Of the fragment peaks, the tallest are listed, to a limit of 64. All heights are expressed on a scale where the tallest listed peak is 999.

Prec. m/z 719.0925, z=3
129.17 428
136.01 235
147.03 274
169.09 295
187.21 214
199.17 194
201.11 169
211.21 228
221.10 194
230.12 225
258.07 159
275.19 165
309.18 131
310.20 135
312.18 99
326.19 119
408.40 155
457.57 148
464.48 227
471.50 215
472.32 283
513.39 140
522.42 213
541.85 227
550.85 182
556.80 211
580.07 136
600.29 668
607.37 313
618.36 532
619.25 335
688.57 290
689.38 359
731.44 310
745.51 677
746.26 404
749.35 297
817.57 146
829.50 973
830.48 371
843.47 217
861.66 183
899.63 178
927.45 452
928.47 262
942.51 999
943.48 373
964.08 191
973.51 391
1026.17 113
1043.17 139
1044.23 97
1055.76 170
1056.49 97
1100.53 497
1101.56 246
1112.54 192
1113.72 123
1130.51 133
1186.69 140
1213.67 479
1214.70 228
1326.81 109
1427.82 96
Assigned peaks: 147.03: y(1), 275.19: y(3), 600.29: y(6), 829.50: y(8), 1055.76: y(10), 1112.54: y(11), 556.80: y(11)++, 457.57: y(14)+++, 843.47: b(9), 522.42: b(11)++, 1100.53: b(12), 550.85: b(12)++, 1326.81: b(14), 1427.82: b(15), 201.11: y(2)-NH3, 258.07: y(3)-NH3, 541.85: b(12)-H2O++, 607.37: y(12)++ or b(13)++, 942.51: y(9) or b(10), 1213.67: y(12) or b(13), 830.48: y(8) M+1, 1101.56: b(12) M+1, 1113.72: y(11) M+1
Hits:
#1 GFLRGVVGGVTGIITKPVEGAK [90%]
Modifications: none | Molecular formula: C98H167N27O27 | Precursor mass error: +1.5 ppm | Explained intensity: 42% | Residues whose order the peaks leave open: G1-G8, V10-T11, P17-E19, G20-A21

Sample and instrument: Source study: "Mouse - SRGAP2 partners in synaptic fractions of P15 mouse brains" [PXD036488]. The sample originates from Mus musculus. Conditions of this sample: strain: Swiss; material: brain synaptic membrane fraction; time: postnatal day 15; extract: co-immunoprecipitation, on-bead tryptic digest. The proteins underwent trypsin digestion. The mass spectrometer used was Orbitrap Fusion, with HCD as the fragmentation method. Fragments were measured at unit resolution, so match them within 0.5 m/z.